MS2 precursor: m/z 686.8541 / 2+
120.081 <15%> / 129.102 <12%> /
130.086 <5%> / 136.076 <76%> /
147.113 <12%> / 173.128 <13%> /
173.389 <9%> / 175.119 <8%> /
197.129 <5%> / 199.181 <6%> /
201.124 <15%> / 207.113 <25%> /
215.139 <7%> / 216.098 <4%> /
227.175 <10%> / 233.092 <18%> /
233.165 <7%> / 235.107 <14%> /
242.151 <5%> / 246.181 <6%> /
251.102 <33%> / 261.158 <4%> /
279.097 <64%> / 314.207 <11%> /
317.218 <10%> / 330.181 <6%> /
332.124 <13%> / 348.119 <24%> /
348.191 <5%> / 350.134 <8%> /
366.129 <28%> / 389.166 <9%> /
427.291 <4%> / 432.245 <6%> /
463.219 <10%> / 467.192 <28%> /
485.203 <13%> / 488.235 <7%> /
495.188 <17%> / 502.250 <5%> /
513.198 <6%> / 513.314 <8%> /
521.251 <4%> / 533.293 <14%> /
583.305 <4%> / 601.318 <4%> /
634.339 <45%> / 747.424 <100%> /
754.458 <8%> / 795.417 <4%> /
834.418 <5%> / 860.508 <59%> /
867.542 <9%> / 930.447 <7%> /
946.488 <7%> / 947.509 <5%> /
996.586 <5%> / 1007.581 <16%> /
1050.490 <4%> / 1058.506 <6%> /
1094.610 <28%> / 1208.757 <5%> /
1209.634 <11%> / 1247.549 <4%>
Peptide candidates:
1) YDSFIITTDAVK (confident, 99%)
Modifications: none; Chemical formula: C63H97N13O21; Calculated monoisotopic mass: 1371.6922 Da; Share of listed intensity explained: 77%; Bonds covered: 11 of 11; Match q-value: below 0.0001; Measured neutral mass: 1371.694 Da; Residues whose order the peaks leave open: none
Matched peaks: y1 (147.113), y2 (246.181), y3 (317.218), y4 (432.245), y5 (533.293), y6 (634.339), y7 (747.424), y8 (860.508), y9 (1007.581), y10 (1094.610), y11 (1209.634), b2 (279.097), b3 (366.129), b4 (513.198), y1-H2O (129.102), y1-NH3 (130.086), b3-H2O (348.119), b4-H2O (495.188), a2 (251.102), a4 (485.203), int(IT-H2O) (197.129), int(II-CO) (199.181), int(SF-CO) (207.113), int(IT) (215.139), int(II) (227.175), int(FI-CO) (233.165), int(SF) (235.107), int(FI) (261.158), int(SFI-H2O) (330.181), int(DSF-H2O) (332.124), int(SFI) (348.191), int(DSF) (350.134), int(TTDA) (389.166), int(DSFI) (463.219), immonium F (120.081), immonium Y (136.076)

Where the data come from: Experimental condition: organism: human gut microbiota; material: fecal microbes (stool). Cleavage enzyme: trypsin. Which instrument and fragmentation? Orbitrap Fusion and HCD.